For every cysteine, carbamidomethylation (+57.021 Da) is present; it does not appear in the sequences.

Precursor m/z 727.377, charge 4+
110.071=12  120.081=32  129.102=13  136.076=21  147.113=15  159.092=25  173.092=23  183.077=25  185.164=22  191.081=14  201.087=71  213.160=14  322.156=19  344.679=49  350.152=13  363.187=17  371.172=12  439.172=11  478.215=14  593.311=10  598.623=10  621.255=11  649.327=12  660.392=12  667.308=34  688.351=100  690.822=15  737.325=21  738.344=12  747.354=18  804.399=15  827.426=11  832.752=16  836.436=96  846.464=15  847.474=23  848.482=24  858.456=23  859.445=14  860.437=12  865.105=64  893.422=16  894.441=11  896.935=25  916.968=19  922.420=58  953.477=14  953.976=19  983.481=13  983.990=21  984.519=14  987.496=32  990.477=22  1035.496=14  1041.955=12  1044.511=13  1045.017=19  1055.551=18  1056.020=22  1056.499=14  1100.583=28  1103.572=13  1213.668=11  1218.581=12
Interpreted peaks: 688.351 (y6), 836.436 (y15++), 201.087 (b2), 865.105 (y22+++), 344.679 (y6++), 987.496 (y9), 1100.583 (y10), 159.092 (W immonium), 183.077 (b2-H2O), 858.456 (y8), 173.092 (a2), 1045.017 (b18-H2O++ isotope), 363.187 (y3), 832.752 (y21+++), 147.113 (y1), 478.215 (y4), 1044.511 (b18-H2O++), 129.102 (y1-H2O), 110.071 (H immonium), 371.172 (internal PSW), 827.426 (y15-H2O++), 439.172 (internal HWD), 1213.668 (y11)
Best match: EALPSWLHWDPHSHILEGLPLDTDK
Probability: 90%
Modified residues: none; Chemical formula: C134H196N34O39; Bonds covered: 12 of 24; Protein match: Dystroglycan 1 (Dag1, Q62165); Residues: 100-124; Stretches of unproven order: E1-A2, S5-D10, P11-H14, G18-L19, P20-L21, T23-D24

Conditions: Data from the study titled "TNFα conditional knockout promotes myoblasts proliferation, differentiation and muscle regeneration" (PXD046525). The origin of the sample is Mus musculus. Nuclear/cytoplasmic protein kit extraction, sonication, acetone precipitation, trypsin digestion, DTT/IAA; nanoLC (EASY-nLC 1200, 25 cm C18, 90 min gradient) on Orbitrap Exploris 480 with FAIMS (-45/-65 V), DDA top-25 HCD. Digestion protease: trypsin. The instrument was Orbitrap Exploris 480, and the fragmentation method was HCD.